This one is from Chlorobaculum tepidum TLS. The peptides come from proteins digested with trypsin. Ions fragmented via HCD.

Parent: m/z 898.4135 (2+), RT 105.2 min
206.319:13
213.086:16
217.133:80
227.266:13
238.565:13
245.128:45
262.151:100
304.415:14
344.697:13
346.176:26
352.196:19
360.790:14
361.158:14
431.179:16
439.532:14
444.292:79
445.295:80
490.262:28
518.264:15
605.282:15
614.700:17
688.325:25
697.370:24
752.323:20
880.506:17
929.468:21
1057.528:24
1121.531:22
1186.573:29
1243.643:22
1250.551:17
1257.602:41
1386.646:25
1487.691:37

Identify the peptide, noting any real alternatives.
PFTEAEQQIM[Oxidation]DIDSR
Probability correct: 99%

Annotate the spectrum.
217.133 [a2]; 245.128 [b2]; 262.151 [y2]; 346.176 [b3]; 431.179 [TEAE internal]; 490.262 [y4]; 605.282 [y5]; 688.325 [y6-CH4SO]; 752.323 [y6]; 929.468 [y8-CH4SO]; 1057.528 [y9-CH4SO]; 1121.531 [y9]; 1186.573 [y10-CH4SO]; 1257.602 [y11-CH4SO]; 1386.646 [y12-CH4SO]; 1487.691 [y13-CH4SO]

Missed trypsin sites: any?
None present.

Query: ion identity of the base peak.
Identity of m/z 262.151: y2 - the last 2 residues (SR), charge 1+.

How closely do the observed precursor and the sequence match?
Theoretical m/z = 898.4120, thus error = +1.7 ppm.